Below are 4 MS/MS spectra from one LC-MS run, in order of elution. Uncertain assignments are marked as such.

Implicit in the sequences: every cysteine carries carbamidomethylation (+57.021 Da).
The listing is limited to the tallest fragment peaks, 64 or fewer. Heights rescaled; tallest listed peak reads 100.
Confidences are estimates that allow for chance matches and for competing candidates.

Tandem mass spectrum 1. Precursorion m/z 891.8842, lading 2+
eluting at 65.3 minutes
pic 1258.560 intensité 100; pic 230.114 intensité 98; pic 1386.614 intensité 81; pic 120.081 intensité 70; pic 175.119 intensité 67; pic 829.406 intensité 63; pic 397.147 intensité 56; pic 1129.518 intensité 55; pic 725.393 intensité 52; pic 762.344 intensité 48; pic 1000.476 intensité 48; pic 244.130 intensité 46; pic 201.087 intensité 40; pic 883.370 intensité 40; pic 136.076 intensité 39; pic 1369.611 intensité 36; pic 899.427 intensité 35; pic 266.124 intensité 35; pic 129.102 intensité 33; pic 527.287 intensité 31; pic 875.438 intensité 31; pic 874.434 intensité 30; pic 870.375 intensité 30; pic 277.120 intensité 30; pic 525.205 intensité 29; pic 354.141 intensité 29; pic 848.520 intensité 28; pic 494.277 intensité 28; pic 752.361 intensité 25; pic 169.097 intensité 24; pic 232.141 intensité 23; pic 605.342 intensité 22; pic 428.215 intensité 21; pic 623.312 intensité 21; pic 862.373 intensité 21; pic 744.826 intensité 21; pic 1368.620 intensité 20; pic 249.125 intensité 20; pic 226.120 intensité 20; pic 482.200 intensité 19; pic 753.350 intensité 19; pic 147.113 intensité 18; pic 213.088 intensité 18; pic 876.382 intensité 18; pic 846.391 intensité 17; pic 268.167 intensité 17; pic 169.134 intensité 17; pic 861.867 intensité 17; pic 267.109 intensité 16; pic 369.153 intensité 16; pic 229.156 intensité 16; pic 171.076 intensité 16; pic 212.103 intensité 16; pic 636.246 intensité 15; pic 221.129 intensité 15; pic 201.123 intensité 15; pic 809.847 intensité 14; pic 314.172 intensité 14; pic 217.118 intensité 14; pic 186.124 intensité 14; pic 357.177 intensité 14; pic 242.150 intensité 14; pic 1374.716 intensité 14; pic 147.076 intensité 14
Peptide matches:
1) (carb)-SEHQEETFEEFTAR	0.85
2) something unlisted	0.15
Molecular formula: C75H107N21O30
Backbone bonds with an ion: 10 of 13
Protein match: Cytochrome c oxidase subunit 6, mitochondrial (COX6, A0ABP0APT6)
Order not fixed by the main ion series: S1-E2, F11-A13
Matched peaks:
pic 1258.560 intensité 100 <y_10>; pic 230.114 intensité 98 <none>; pic 1386.614 intensité 81 <y_11>; pic 120.081 intensité 70 <imm F>; pic 175.119 intensité 67 <y_1>; pic 829.406 intensité 63 <none>; pic 397.147 intensité 56 <b_3>; pic 1129.518 intensité 55 <y_9>; pic 725.393 intensité 52 <none>; pic 762.344 intensité 48 <y_12++>; pic 1000.476 intensité 48 <y_8>; pic 244.130 intensité 46 <none>; pic 201.087 intensité 40 <none>; pic 883.370 intensité 40 <parent-NH3++>; pic 136.076 intensité 39 <none>; pic 1369.611 intensité 36 <none>; pic 899.427 intensité 35 <y_7>; pic 266.124 intensité 35 <int HQ>; pic 129.102 intensité 33 <none>; pic 527.287 intensité 31 <none>; pic 875.438 intensité 31 <none>; pic 874.434 intensité 30 <none>; pic 870.375 intensité 30 <none>; pic 277.120 intensité 30 <int FE>; pic 525.205 intensité 29 <b_4>; pic 354.141 intensité 29 <none>; pic 848.520 intensité 28 <none>; pic 494.277 intensité 28 <y_4>; pic 752.361 intensité 25 <y_6>; pic 169.097 intensité 24 <none>; pic 232.141 intensité 23 <none>; pic 605.342 intensité 22 <none>; pic 428.215 intensité 21 <none>; pic 623.312 intensité 21 <y_5>; pic 862.373 intensité 21 <none>; pic 744.826 intensité 21 <none>; pic 1368.620 intensité 20 <y_11-H2O>; pic 249.125 intensité 20 <int TF>; pic 226.120 intensité 20 <none>; pic 482.200 intensité 19 <none>; pic 753.350 intensité 19 <none>; pic 147.113 intensité 18 <none>; pic 213.088 intensité 18 <none>; pic 876.382 intensité 18 <none>; pic 846.391 intensité 17 <none>; pic 268.167 intensité 17 <none>; pic 169.134 intensité 17 <none>; pic 861.867 intensité 17 <none>; pic 267.109 intensité 16 <int EH>; pic 369.153 intensité 16 <a_3>; pic 229.156 intensité 16 <none>; pic 171.076 intensité 16 <none>; pic 212.103 intensité 16 <none>; pic 636.246 intensité 15 <none>; pic 221.129 intensité 15 <int TF-CO>; pic 201.123 intensité 15 <none>; pic 809.847 intensité 14 <none>; pic 314.172 intensité 14 <none>; pic 217.118 intensité 14 <none>; pic 186.124 intensité 14 <none>; pic 357.177 intensité 14 <none>; pic 242.150 intensité 14 <none>; pic 1374.716 intensité 14 <none>; pic 147.076 intensité 14 <none>

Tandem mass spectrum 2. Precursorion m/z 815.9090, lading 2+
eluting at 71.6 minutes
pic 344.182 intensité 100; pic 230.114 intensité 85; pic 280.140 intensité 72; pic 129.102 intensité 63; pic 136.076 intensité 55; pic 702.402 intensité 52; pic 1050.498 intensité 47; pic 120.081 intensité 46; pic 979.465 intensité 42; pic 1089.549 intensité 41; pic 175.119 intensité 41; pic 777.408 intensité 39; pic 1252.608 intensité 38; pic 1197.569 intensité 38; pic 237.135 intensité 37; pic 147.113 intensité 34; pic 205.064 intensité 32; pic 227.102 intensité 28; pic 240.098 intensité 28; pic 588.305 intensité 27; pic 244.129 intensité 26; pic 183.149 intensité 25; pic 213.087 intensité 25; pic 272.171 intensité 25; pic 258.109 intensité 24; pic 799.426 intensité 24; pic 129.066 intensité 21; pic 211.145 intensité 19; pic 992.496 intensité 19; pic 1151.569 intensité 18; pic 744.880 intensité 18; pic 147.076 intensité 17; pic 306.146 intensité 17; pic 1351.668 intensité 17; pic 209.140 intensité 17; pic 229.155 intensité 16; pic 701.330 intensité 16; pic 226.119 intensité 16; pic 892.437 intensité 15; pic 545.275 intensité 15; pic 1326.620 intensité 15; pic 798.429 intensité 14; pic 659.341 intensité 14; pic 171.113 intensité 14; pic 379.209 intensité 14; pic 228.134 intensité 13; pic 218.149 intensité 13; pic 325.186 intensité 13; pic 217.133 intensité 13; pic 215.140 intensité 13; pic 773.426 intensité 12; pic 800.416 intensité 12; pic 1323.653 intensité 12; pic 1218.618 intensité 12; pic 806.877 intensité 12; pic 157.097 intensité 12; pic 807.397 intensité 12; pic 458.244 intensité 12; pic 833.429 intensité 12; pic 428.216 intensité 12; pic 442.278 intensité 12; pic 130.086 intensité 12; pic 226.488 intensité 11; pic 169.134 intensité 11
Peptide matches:
1) (carb)-VHVTQEDFELATAK	0.35
2) something unlisted	0.65
Matched peaks:
pic 344.182 intensité 100 <none>; pic 230.114 intensité 85 <none>; pic 280.140 intensité 72 <b_2>; pic 129.102 intensité 63 <y_1-H2O>; pic 136.076 intensité 55 <none>; pic 702.402 intensité 52 <none>; pic 1050.498 intensité 47 <none>; pic 120.081 intensité 46 <imm F>; pic 979.465 intensité 42 <none>; pic 1089.549 intensité 41 <none>; pic 175.119 intensité 41 <none>; pic 777.408 intensité 39 <none>; pic 1252.608 intensité 38 <y_11>; pic 1197.569 intensité 38 <none>; pic 237.135 intensité 37 <none>; pic 147.113 intensité 34 <y_1>; pic 205.064 intensité 32 <none>; pic 227.102 intensité 28 <none>; pic 240.098 intensité 28 <none>; pic 588.305 intensité 27 <none>; pic 244.129 intensité 26 <none>; pic 183.149 intensité 25 <none>; pic 213.087 intensité 25 <none>; pic 272.171 intensité 25 <none>; pic 258.109 intensité 24 <none>; pic 799.426 intensité 24 <none>; pic 129.066 intensité 21 <none>; pic 211.145 intensité 19 <none>; pic 992.496 intensité 19 <none>; pic 1151.569 intensité 18 <y_10>; pic 744.880 intensité 18 <y_13++>; pic 147.076 intensité 17 <none>; pic 306.146 intensité 17 <none>; pic 1351.668 intensité 17 <y_12>; pic 209.140 intensité 17 <none>; pic 229.155 intensité 16 <none>; pic 701.330 intensité 16 <none>; pic 226.119 intensité 16 <none>; pic 892.437 intensité 15 <none>; pic 545.275 intensité 15 <none>; pic 1326.620 intensité 15 <none>; pic 798.429 intensité 14 <none>; pic 659.341 intensité 14 <none>; pic 171.113 intensité 14 <none>; pic 379.209 intensité 14 <b_3>; pic 228.134 intensité 13 <none>; pic 218.149 intensité 13 <y_2>; pic 325.186 intensité 13 <none>; pic 217.133 intensité 13 <none>; pic 215.140 intensité 13 <none>; pic 773.426 intensité 12 <none>; pic 800.416 intensité 12 <none>; pic 1323.653 intensité 12 <none>; pic 1218.618 intensité 12 <none>; pic 806.877 intensité 12 <none>; pic 157.097 intensité 12 <none>; pic 807.397 intensité 12 <parent-NH3++>; pic 458.244 intensité 12 <none>; pic 833.429 intensité 12 <none>; pic 428.216 intensité 12 <none>; pic 442.278 intensité 12 <none>; pic 130.086 intensité 12 <y_1-NH3>; pic 226.488 intensité 11 <none>; pic 169.134 intensité 11 <none>

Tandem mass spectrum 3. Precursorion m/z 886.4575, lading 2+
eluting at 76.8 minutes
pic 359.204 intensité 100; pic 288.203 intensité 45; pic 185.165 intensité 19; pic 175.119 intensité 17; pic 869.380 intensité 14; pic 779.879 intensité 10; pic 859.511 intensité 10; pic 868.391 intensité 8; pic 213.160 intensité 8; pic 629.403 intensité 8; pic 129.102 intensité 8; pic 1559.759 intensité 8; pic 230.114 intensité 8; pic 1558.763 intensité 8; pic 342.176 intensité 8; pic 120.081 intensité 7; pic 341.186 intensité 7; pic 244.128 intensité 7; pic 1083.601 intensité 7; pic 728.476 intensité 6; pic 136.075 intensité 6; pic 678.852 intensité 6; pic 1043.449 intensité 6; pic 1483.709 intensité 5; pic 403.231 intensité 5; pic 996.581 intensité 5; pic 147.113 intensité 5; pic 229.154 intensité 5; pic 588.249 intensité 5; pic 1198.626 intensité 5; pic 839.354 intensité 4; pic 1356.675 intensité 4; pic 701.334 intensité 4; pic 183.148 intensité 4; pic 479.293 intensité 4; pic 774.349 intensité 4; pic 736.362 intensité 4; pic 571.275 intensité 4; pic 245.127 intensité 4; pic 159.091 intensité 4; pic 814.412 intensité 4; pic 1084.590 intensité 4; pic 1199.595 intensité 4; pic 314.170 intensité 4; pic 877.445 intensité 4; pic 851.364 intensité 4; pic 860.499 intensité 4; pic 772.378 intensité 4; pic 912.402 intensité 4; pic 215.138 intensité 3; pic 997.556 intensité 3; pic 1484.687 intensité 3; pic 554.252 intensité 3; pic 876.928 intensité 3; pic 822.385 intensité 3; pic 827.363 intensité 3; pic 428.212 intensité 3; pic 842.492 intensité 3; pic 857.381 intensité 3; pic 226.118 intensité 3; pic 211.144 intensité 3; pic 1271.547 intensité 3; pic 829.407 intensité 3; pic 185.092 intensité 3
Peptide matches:
1) LVSDGTDSHMVLLDLR selected as M+1	0.99
Molecular formula: C75H127N21O26S
Backbone bonds with an ion: 13 of 15
Order not fixed by the main ion series: G5-T6
Matched peaks:
pic 359.204 intensité 100 <none>; pic 288.203 intensité 45 <y_2>; pic 185.165 intensité 19 <a_2>; pic 175.119 intensité 17 <y_1>; pic 869.380 intensité 14 <none>; pic 779.879 intensité 10 <y_14++>; pic 859.511 intensité 10 <y_7>; pic 868.391 intensité 8 <none>; pic 213.160 intensité 8 <b_2>; pic 629.403 intensité 8 <y_5>; pic 129.102 intensité 8 <none>; pic 1559.759 intensité 8 <y_14 iso1>; pic 230.114 intensité 8 <none>; pic 1558.763 intensité 8 <y_14>; pic 342.176 intensité 8 <none>; pic 120.081 intensité 7 <none>; pic 341.186 intensité 7 <none>; pic 244.128 intensité 7 <none>; pic 1083.601 intensité 7 <y_9>; pic 728.476 intensité 6 <y_6>; pic 136.075 intensité 6 <none>; pic 678.852 intensité 6 <y_12++>; pic 1043.449 intensité 6 <b_10>; pic 1483.709 intensité 5 <b_14>; pic 403.231 intensité 5 <y_3>; pic 996.581 intensité 5 <y_8>; pic 147.113 intensité 5 <none>; pic 229.154 intensité 5 <none>; pic 588.249 intensité 5 <none>; pic 1198.626 intensité 5 <y_10>; pic 839.354 intensité 4 <none>; pic 1356.675 intensité 4 <none>; pic 701.334 intensité 4 <none>; pic 183.148 intensité 4 <none>; pic 479.293 intensité 4 <none>; pic 774.349 intensité 4 <none>; pic 736.362 intensité 4 <y_13++>; pic 571.275 intensité 4 <none>; pic 245.127 intensité 4 <none>; pic 159.091 intensité 4 <none>; pic 814.412 intensité 4 <none>; pic 1084.590 intensité 4 <none>; pic 1199.595 intensité 4 <none>; pic 314.170 intensité 4 <none>; pic 877.445 intensité 4 <parent-NH3++>; pic 851.364 intensité 4 <none>; pic 860.499 intensité 4 <none>; pic 772.378 intensité 4 <none>; pic 912.402 intensité 4 <b_9>; pic 215.138 intensité 3 <none>; pic 997.556 intensité 3 <none>; pic 1484.687 intensité 3 <none>; pic 554.252 intensité 3 <none>; pic 876.928 intensité 3 <none>; pic 822.385 intensité 3 <none>; pic 827.363 intensité 3 <none>; pic 428.212 intensité 3 <none>; pic 842.492 intensité 3 <y_7-NH3>; pic 857.381 intensité 3 <none>; pic 226.118 intensité 3 <none>; pic 211.144 intensité 3 <none>; pic 1271.547 intensité 3 <none>; pic 829.407 intensité 3 <y_15++>; pic 185.092 intensité 3 <none>

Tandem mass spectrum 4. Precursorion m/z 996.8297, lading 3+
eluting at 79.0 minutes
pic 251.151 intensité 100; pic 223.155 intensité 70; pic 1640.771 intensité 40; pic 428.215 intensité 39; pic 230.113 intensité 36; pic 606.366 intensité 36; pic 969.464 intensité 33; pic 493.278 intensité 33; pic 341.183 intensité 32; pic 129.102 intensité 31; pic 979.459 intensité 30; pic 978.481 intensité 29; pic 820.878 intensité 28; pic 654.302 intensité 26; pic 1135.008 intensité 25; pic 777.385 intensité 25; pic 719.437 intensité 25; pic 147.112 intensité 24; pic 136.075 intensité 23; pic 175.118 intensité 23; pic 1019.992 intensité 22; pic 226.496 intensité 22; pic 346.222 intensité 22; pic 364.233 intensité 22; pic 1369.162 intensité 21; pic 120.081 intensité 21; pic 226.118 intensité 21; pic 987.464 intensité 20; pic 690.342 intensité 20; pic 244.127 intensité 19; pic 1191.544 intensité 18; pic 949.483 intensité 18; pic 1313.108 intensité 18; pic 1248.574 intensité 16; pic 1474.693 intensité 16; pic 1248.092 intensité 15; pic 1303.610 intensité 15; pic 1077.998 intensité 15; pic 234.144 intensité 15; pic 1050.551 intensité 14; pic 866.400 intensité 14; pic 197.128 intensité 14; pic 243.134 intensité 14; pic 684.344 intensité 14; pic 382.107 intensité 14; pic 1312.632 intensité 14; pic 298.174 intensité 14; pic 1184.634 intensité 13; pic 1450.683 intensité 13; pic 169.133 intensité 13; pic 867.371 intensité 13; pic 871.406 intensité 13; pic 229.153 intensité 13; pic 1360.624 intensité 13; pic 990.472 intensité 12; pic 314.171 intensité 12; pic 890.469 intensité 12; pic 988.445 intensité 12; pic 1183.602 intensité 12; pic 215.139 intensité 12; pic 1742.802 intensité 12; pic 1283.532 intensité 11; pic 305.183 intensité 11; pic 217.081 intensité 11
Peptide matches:
1) HLLELIDDTPVTPGETRPAYDGYEASK selected as M+1	0.99
Molecular formula: C132H203N33O46
Backbone bonds with an ion: 13 of 26
Order not fixed by the main ion series: H1-L2, P10-V11, P13-D21, G22-E24
Matched peaks:
pic 251.151 intensité 100 <b_2>; pic 223.155 intensité 70 <a_2>; pic 1640.771 intensité 40 <y_15>; pic 428.215 intensité 39 <none>; pic 230.113 intensité 36 <none>; pic 606.366 intensité 36 <b_5>; pic 969.464 intensité 33 <y_18++>; pic 493.278 intensité 33 <b_4>; pic 341.183 intensité 32 <none>; pic 129.102 intensité 31 <y_1-H2O>; pic 979.459 intensité 30 <none>; pic 978.481 intensité 29 <none>; pic 820.878 intensité 28 <y_15++>; pic 654.302 intensité 26 <y_6>; pic 1135.008 intensité 25 <y_21++>; pic 777.385 intensité 25 <none>; pic 719.437 intensité 25 <b_6>; pic 147.112 intensité 24 <y_1>; pic 136.075 intensité 23 <imm Y>; pic 175.118 intensité 23 <none>; pic 1019.992 intensité 22 <y_19++>; pic 226.496 intensité 22 <none>; pic 346.222 intensité 22 <b_3-H2O>; pic 364.233 intensité 22 <b_3>; pic 1369.162 intensité 21 <y_25++>; pic 120.081 intensité 21 <none>; pic 226.118 intensité 21 <none>; pic 987.464 intensité 20 <none>; pic 690.342 intensité 20 <none>; pic 244.127 intensité 19 <none>; pic 1191.544 intensité 18 <y_22++>; pic 949.483 intensité 18 <b_8>; pic 1313.108 intensité 18 <none>; pic 1248.574 intensité 16 <none>; pic 1474.693 intensité 16 <none>; pic 1248.092 intensité 15 <y_23++>; pic 1303.610 intensité 15 <y_24-H2O++>; pic 1077.998 intensité 15 <none>; pic 234.144 intensité 15 <y_2>; pic 1050.551 intensité 14 <b_9>; pic 866.400 intensité 14 <none>; pic 197.128 intensité 14 <int PV>; pic 243.134 intensité 14 <int LE>; pic 684.344 intensité 14 <none>; pic 382.107 intensité 14 <none>; pic 1312.632 intensité 14 <y_24++>; pic 298.174 intensité 14 <int TPV>; pic 1184.634 intensité 13 <none>; pic 1450.683 intensité 13 <none>; pic 169.133 intensité 13 <int PV-CO>; pic 867.371 intensité 13 <none>; pic 871.406 intensité 13 <y_16++>; pic 229.153 intensité 13 <none>; pic 1360.624 intensité 13 <y_25-NH3++>; pic 990.472 intensité 12 <parent-H2O+++>; pic 314.171 intensité 12 <none>; pic 890.469 intensité 12 <none>; pic 988.445 intensité 12 <none>; pic 1183.602 intensité 12 <none>; pic 215.139 intensité 12 <int LE-CO>; pic 1742.802 intensité 12 <none>; pic 1283.532 intensité 11 <none>; pic 305.183 intensité 11 <y_3>; pic 217.081 intensité 11 <int DT>

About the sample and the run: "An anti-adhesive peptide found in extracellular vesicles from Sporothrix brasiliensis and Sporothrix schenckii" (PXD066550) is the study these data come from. The sample derives from Sporothrix sp. EVs lyophilized, bead-lysed in 8 M urea, reduced (DTT), alkylated (iodoacetamide), trypsin-digested, stage-tip desalted; nanoLC C18 90-min gradient on Orbitrap Exploris 480, DDA with HCD. The proteins had been digested by trypsin. Spectra from Orbitrap Exploris 480, fragmentation method HCD.